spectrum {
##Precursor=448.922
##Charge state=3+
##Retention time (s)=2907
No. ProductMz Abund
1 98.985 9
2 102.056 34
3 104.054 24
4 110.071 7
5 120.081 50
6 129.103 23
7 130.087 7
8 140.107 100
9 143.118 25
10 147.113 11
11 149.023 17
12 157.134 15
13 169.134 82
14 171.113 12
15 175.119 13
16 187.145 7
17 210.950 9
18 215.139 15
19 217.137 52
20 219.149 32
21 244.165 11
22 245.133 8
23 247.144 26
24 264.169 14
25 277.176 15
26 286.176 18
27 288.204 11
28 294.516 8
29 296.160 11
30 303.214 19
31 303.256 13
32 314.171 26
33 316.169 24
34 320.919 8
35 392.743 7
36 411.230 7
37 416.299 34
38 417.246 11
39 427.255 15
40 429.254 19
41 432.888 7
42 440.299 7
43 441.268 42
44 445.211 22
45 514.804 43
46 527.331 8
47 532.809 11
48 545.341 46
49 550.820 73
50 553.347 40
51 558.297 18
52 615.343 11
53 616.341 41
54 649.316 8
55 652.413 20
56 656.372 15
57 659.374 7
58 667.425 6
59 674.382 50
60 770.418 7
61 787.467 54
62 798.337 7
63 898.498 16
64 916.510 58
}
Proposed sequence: LMK[Propionyl]ELEEIRK
How sure: probable, 90%
Modifications: propionylation on K3; Monoisotopic mass: 1343.7483 Da; Intensity explained: 46%; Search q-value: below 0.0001; Precursor neutral mass: 1343.744 Da; Order taken from the database: none
Annotation:
imm. E: 102.06
imm. M: 104.05
y1-H2O: 129.10
y1-NH3: 130.09
y1: 147.11
a2: 217.14
b2: 245.13
y4-H2O^2: 264.17
y2: 303.21
y9^3: 411.23
y3: 416.30
int K[Propionyl]EL: 427.26
b3: 429.25
int MK[Propionyl]E: 445.21
y4-H2O: 527.33
y4: 545.34
y8^2: 550.82
b4: 558.30
y9^2: 616.34
y5-H2O: 656.37
y5: 674.38
y6: 787.47
y7-H2O: 898.50
y7: 916.51

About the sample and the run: The sample was sourced from Homo sapiens. Sample details: strain: U2OS; material: cells (histone gel bands from total extract). Proteolytic enzyme: trypsin. Spectra were acquired by HCD fragmentation; the instrument was Q Exactive HF.